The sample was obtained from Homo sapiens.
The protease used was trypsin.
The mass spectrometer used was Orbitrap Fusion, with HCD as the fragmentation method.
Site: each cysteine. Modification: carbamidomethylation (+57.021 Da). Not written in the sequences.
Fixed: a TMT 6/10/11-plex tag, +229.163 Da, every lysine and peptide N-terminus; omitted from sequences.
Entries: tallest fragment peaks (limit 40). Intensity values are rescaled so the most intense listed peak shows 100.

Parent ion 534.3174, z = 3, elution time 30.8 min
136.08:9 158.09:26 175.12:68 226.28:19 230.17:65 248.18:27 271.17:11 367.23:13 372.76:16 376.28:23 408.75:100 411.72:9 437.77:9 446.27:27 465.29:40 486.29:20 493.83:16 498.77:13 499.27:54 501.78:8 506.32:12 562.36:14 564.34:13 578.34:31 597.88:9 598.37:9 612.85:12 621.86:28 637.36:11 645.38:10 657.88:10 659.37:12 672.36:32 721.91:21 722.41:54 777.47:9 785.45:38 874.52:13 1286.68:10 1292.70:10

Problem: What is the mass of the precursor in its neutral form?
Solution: The calculation (m/z − 1.00728) × 3 returns 1599.930 Da.

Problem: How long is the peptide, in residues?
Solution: The peptide is 10 residues long.

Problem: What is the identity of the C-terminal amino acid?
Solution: Residue: arginine (R).

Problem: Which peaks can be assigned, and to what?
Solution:
158.09 y1-NH3
175.12 y1
230.17 intact tag
271.17 y2-NH3
408.75 b3++
446.27 y4
465.29 b4++
578.34 b6++
612.85 b7-H2O++
621.86 b7++
672.36 y6
785.45 y7

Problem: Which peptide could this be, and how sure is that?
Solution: NKDLPESALR (99%)

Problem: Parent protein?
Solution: Bifunctional purine biosynthesis protein ATIC (ATIC, P31939), residues 407 to 416.

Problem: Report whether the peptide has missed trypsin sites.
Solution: Missed cleavages: 1; C-terminal to K2.